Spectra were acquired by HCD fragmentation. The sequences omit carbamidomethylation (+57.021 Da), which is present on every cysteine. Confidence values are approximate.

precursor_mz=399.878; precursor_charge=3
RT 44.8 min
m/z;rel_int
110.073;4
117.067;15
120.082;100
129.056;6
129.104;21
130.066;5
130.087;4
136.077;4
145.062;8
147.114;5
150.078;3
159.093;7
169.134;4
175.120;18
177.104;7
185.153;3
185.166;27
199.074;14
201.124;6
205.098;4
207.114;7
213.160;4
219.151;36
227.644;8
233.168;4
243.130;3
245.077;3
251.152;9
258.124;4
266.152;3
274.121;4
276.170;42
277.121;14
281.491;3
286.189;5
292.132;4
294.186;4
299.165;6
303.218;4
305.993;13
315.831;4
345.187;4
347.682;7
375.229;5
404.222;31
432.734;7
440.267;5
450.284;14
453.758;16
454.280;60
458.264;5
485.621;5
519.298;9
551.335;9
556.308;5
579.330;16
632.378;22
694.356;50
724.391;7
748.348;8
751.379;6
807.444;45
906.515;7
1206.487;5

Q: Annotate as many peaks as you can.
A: F immonium = 120.082; y5 = 694.356; y6 = 807.444; FK internal = 276.170; y6++ = 404.222; VL-CO internal = 185.166; y1 = 175.120; y7++ = 453.758; y4 = 579.330; a1 = 117.067; EF internal = 277.121; y3 = 450.284; b1 = 145.062; b6 = 748.348; y7 = 906.515; y5++ = 347.682; y2-NH3 = 286.189; VL internal = 213.160; b2-H2O = 274.121; b2 = 292.132; y2 = 303.218; DE internal = 245.077

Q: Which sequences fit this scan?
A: [Carbamyl]-TFVLDEFKR - strong

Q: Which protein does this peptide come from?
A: Elongation factor 1-gamma (EEF1G, P26641), residues 287 to 295.

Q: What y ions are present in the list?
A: y1, y2, y3, y4, y5, y6 and y7.

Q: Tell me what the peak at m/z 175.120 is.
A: The signal at m/z 175.120 corresponds to y1, namely the last residue (R), charge 1+.